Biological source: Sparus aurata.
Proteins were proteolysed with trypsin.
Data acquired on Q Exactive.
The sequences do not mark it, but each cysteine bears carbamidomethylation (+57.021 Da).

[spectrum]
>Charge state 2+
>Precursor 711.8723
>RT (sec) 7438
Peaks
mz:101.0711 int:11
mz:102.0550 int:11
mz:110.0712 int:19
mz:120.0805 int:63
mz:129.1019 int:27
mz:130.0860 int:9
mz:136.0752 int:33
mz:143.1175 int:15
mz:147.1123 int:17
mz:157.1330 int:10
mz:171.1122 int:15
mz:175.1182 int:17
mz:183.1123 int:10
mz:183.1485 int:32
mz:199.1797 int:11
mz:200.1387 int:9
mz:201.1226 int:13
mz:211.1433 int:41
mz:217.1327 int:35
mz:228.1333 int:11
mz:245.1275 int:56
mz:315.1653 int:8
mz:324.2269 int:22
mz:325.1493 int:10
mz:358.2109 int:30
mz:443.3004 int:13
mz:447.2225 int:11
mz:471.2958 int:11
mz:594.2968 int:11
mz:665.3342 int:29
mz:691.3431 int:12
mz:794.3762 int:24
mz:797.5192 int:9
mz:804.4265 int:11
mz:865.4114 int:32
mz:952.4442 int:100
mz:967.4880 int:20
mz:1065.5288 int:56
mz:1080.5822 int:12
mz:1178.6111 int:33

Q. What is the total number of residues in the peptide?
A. Residue count: 13.

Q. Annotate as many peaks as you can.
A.
102.06  imm(E)
120.08  imm(F)
175.12  y1
183.11  internal LS-H2O
183.15  internal PL-CO
201.12  internal LS
211.14  internal PL
217.13  a2
245.13  b2
324.23  internal PLL
358.21  b3
443.30  a4
471.30  b4
594.30  y5
665.33  y6
794.38  y7
865.41  y8
952.44  y9
1065.53  y10
1178.61  y11

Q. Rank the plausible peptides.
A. FPLLSAEAFANSR (prob. 0.99)